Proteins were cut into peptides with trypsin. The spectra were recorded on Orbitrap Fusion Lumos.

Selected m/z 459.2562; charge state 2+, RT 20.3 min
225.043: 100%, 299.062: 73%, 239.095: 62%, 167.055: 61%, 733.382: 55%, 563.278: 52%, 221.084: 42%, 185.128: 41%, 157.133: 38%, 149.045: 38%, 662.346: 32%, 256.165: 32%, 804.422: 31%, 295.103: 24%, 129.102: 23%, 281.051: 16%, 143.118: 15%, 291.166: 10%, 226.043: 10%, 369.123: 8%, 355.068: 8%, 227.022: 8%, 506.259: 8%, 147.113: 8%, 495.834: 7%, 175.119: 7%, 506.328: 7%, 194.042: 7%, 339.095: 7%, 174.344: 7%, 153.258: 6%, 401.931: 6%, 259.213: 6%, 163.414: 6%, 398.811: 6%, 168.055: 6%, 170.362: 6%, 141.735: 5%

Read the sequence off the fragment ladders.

For precursor m/z 459.2562 and charge 2+: neutral mass 916.498 Da.

y ions read from the C-terminal end; the starting point is water plus a proton (19.018):
y1 147.113: +128.095 = K
y3 291.166: +144.053 = maybe G + S; order not shown
y5 506.259: +215.093 = maybe N + T, or Q + S; order not shown
y6 563.278: +57.019 = G
y7 662.346: +99.068 = V
y8 733.382: +71.036 = A
y9 804.422: +71.040 = A
From the last y ion to the whole peptide (MH+): 113.08 = L/I

b ions read from the N-terminal end; the starting point is a proton (1.007):
b2 185.128: +184.121 = maybe A + L/I; order not shown
b3 256.165: +71.037 = A

Partial sequence: LAAVG<gap 215.093><gap 144.053>K. L stands for leucine or isoleucine, which have the same mass.

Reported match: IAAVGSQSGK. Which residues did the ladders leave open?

215.093 = SQ (calculated 215.091)
144.053 = SG (calculated 144.053)
The peptide's calculated mass is 916.498 Da.

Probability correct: 0.99
Ion assignments:
129.102 → y1-H2O
147.113 → y1
157.133 → a2
185.128 → b2
256.165 → b3
291.166 → y3
506.259 → y5
563.278 → y6
662.346 → y7
733.382 → y8
804.422 → y9